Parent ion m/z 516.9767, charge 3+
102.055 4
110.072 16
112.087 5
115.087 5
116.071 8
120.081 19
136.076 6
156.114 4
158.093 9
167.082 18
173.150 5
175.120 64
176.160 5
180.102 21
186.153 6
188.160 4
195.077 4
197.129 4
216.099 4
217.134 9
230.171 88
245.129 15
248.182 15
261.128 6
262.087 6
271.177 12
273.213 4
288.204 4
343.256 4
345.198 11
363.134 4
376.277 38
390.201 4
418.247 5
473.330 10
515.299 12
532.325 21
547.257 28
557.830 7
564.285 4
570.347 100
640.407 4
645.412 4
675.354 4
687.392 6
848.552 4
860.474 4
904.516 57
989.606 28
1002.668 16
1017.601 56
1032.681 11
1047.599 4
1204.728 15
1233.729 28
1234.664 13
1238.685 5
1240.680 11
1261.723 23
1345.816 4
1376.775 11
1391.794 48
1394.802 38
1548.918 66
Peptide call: [TMT6plex]-DSDK[TMT6plex]IPFIR
Est. probability: 0.99
Formula: C65[13C]8H119N15[15N]2O19; Monoisotopic mass: 1547.9077 Da; Error: +0.4 ppm; Explained intensity: 54%; Bond coverage: 7 of 8; Precursor neutral mass: 1547.908 Da
Fragment annotation:
y1+: 175.120
y2+: 288.204
y4+: 532.325
y5+: 645.412
y6+: 1002.668
y8+: 1204.728
b1+: 345.198
b3+: 547.257
b4+: 904.516
b5+: 1017.601
b6++: 557.830
b7+: 1261.723
y1-NH3+: 158.093
y2-NH3+: 271.177
y3-NH3+: 418.247
y4-NH3+: 515.299
a5+: 989.606
a7+: 1233.729
precursor+: 1548.918
imm(R-NH3): 112.087
imm(F): 120.081
intact tag: 230.171

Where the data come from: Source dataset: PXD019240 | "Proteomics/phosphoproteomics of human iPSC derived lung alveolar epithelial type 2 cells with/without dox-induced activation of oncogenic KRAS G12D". organism=Homo sapiens. Sample conditions: strain: iPSC line with NKX2-1 GFP and SFTPC tdTomato reporters; material: iPSC-derived alveolar epithelial type 2 cells; genotype: doxycycline-inducible KRAS G12D in AAVS1; extract: whole proteome; tmt mix: doxycycline vs vehicle. Digestion enzyme: trypsin. MS used: Q Exactive HF-X. Multiply charged fragments may be listed at their singly charged m/z, since the data were charge-deconvoluted.